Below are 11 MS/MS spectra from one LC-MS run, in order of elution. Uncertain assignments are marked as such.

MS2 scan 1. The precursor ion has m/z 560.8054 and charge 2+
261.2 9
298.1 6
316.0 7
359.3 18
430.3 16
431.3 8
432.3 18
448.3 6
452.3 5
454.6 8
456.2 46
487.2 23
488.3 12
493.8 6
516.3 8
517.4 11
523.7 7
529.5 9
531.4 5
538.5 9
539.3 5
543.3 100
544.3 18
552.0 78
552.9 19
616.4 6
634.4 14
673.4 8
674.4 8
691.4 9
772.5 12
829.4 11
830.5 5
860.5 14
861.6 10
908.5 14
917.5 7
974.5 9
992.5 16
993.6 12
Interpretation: no peptide assigned

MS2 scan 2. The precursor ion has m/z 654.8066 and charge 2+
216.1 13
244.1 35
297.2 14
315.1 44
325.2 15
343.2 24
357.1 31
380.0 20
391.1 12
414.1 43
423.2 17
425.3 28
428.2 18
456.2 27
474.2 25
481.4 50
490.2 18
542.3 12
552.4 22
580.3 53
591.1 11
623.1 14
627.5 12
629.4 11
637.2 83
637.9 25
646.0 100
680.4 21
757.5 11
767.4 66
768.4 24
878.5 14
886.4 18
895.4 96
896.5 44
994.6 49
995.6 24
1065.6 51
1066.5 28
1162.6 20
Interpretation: [Carbamidomethyl]-DAAVQSQEFEK
Probability correct: 70%
Alternatives: none
Assigned peaks:
646.0	p-H2O++
895.4	y7
767.4	y6
1065.6	y9
994.6	y8
896.5	y7 M+1
315.1	b3
414.1	b4
244.1	b2
1066.5	y9 M+1
768.4	y6 M+1
995.6	y8 M+1
552.4	y4
680.4	y5
1162.6	b10
886.4	b8
423.2	y3
297.2	b3-H2O
878.5	y7-NH3
216.1	a2
542.3	b5
757.5	b7
629.4	b6

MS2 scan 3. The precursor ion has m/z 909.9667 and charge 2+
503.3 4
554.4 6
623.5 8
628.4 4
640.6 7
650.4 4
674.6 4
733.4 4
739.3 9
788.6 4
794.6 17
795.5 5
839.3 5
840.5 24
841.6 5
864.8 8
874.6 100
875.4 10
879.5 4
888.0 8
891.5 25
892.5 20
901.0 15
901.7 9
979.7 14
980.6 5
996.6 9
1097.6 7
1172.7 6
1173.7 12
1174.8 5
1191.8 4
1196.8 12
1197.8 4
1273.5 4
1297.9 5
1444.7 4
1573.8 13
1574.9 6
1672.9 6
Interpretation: [Carbamidomethyl]-GVEERPDGVTVTFEVK
Probability correct: 70%
Alternatives: none
Assigned peaks:
840.5	b7
794.6	y14-H2O++
901.0	p-H2O++
979.7	y9
1573.8	b14
1173.7	y11-H2O
1196.8	b11
996.6	b9
739.3	y13++
623.5	y5
1097.6	b10
1574.9	b14 M+1
1672.9	b15
980.6	y9 M+1
1297.9	b12
841.6	b7 M+1
1197.8	b11 M+1
674.6	y12++
1444.7	b13
879.5	b8-H2O
1191.8	y11
628.4	b5

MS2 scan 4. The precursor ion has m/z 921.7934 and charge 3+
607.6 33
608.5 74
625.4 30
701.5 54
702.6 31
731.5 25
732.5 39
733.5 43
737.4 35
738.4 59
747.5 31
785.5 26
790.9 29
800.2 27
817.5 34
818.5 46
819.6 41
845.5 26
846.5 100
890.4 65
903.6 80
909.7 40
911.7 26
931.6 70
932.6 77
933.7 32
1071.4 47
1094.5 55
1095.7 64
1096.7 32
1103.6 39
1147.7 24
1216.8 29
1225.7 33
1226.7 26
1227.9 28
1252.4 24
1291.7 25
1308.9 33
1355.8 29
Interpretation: ADDKELIC[Carbamidomethyl]AVADGLGSGSLANESSAAIK via the M+1 peak
Probability correct: 90%
Alternatives: none
Assigned peaks:
890.4	y9
909.7	y20++
1308.9	b27++
1216.8	b25++
785.5	b7
731.5	y16++
1291.7	y14
1147.7	y12
1252.4	b26++

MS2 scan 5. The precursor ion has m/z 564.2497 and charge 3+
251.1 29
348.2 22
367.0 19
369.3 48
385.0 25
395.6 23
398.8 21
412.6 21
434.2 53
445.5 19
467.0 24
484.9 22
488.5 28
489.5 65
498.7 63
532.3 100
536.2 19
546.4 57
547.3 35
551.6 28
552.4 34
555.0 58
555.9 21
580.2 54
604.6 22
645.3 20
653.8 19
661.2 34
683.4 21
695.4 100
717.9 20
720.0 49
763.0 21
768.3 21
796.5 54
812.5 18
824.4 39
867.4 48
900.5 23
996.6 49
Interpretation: DHSLDDLAEYFQTH
Probability correct: 99%
Alternatives: none
Assigned peaks:
532.3	y4
695.4	y5
498.7	b9++
580.2	b10++
796.5	b7
434.2	b8++
720.0	y12++
996.6	b9
867.4	b8
824.4	y6
348.2	y5++
768.3	b13++
683.4	b6
398.8	b7++
412.6	y6++
717.9	b12++
653.8	b11++

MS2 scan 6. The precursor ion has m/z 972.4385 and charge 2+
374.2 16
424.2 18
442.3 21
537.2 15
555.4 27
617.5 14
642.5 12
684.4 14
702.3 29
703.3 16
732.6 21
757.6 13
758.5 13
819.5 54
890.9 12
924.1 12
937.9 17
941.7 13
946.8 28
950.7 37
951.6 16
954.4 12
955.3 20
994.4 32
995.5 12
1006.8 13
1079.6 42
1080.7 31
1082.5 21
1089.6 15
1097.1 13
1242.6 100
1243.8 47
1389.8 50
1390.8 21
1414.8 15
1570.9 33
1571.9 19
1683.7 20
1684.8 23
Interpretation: [Delta:H(2)C(2)]-EGNDLFYEMSDSGVINK
Probability correct: 70%
Alternatives: none
Assigned peaks:
1242.6	y11
819.5	y8
1389.8	y12
1243.8	y11 M+1
1079.6	y10
950.7	y9
1570.9	b14
994.4	b8
1080.7	y10 M+1
702.3	b6
555.4	b5
1684.8	b15 M+1
442.3	b4
732.6	y7
1390.8	y12 M+1
1683.7	b15
1571.9	b14 M+1
424.2	b4-H2O
951.6	y9 M+1
374.2	y3
703.3	b6 M+1
537.2	b5-H2O
1414.8	b12
617.5	y6
684.4	b6-H2O
995.5	b8 M+1

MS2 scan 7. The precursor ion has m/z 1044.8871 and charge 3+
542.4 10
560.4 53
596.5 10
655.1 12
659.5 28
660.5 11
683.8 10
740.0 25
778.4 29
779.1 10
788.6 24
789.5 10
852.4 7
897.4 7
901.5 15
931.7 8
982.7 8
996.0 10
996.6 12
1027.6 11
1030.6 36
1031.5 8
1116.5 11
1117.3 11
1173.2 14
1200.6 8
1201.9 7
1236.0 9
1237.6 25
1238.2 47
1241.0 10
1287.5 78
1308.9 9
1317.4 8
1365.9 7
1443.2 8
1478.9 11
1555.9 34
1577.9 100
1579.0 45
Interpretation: [Carbamidomethyl]-LVLNVGYSHPVEIVPEEGIEIEVPSQTK
Probability correct: 20%
Alternatives: LVLNVGYSH[Carbamidomethyl]PVEIVPEEGIEIEVPSQTK [5%]
The peaks do not settle the modification site.
Assigned peaks (top candidate):
1577.9	b14
1287.5	b23++
560.4	y5
1579.0	b14 M+1
1030.6	y9
1555.9	y14
778.4	y14++
659.5	y6
1237.6	b22++
740.0	b13++
788.6	y7 or a7
901.5	y8
1173.2	b21++
1478.9	b13
1116.5	b20++
660.5	y6 M+1
542.4	y5-H2O
596.5	b5
1241.0	y22++
996.0	b18++
1031.5	y9 M+1
1443.2	b26++
1200.6	y11
1365.9	b12

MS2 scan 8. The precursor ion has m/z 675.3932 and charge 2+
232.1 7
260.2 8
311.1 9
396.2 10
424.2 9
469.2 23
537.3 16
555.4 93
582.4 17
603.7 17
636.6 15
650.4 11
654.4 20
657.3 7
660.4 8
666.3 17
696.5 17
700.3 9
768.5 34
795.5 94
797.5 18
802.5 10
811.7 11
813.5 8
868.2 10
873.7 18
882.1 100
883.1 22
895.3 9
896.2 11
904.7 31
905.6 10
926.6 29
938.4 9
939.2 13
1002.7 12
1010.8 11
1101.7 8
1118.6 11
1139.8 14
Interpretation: [Delta:H(2)C(2)]-LAEELNVPLLGR
Probability correct: 90%
Alternatives: none
Assigned peaks:
795.5	b7
555.4	y5
768.5	y7
469.2	b4
654.4	y6
666.3	p-H2O++
582.4	b5
696.5	b6
537.3	y5-H2O
1139.8	y10
1010.8	y9
1118.6	b10
1101.7	b10-NH3
232.1	y2

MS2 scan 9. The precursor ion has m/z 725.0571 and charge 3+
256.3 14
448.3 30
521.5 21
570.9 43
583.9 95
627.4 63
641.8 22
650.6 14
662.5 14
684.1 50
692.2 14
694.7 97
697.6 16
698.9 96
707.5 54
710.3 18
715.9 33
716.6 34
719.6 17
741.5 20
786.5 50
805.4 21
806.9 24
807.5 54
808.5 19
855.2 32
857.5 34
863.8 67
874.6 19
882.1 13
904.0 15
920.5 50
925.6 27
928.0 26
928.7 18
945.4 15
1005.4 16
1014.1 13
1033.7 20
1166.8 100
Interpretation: [Carbamidomethyl]-FKQEPVPSAVILDMLETAK
Probability correct: 50%
Alternatives: FKQE[Carbamidomethyl]PVPSAVILDMLETAK [5%]
The peaks do not settle the modification site.
Assigned peaks (top candidate):
694.7	y13++
863.8	b15++
627.4	b11++
807.5	y7
786.5	b6
920.5	y8
684.1	b12++
570.9	b10++
448.3	y4
928.0	b16++
806.9	b14++
521.5	b9++
741.5	b13++
1033.7	y9
808.5	y7 M+1
1005.4	b18-H2O++
692.2	y6
1014.1	b18++

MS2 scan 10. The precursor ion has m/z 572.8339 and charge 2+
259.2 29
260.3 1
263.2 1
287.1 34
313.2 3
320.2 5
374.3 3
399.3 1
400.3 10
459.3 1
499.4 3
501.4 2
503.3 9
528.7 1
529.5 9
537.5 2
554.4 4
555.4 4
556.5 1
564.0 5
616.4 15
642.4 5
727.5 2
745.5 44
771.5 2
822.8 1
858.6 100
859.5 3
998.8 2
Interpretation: [Delta:H(2)C(2)]-FLIELENLK
Probability correct: 70%
Alternatives: none
Assigned peaks:
858.6	y7
745.5	y6
287.1	b2
259.2	a2
616.4	y5
400.3	b3
503.3	y4
529.5	b4
642.4	b5
564.0	p-H2O++
374.3	y3
859.5	y7 M+1
998.8	b8
727.5	y6-H2O
771.5	b6

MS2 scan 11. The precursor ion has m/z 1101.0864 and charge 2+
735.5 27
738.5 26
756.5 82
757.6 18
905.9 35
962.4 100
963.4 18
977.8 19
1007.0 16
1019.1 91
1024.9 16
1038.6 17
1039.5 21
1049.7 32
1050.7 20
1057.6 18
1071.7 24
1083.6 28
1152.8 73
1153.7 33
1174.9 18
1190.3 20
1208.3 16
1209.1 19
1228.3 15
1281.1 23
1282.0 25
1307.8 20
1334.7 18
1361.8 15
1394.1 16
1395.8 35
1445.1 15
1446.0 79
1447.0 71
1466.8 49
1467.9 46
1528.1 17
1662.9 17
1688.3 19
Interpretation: ISELAGGQPWIDQAPVFLLF
Probability correct: 90%
Alternatives: none
Assigned peaks:
756.5	b8
1446.0	y12
1152.8	b11
1447.0	y12 M+1
1466.8	b14
1467.9	b14 M+1
1395.8	b13
1153.7	b11 M+1
1049.7	y9
735.5	y6
738.5	b8-H2O
1039.5	b10
1050.7	y9 M+1
757.6	b8 M+1
1662.9	b16

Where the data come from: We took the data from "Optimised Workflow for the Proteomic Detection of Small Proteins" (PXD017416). Sampled organism(s): Bacillus subtilis subsp. subtilis str. 168. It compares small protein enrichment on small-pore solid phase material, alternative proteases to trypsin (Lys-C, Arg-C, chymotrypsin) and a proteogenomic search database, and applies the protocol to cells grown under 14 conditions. The proteins had been digested by trypsin. Precursors were fragmented using CID. Fragments were measured at unit resolution, so match them within 0.5 m/z.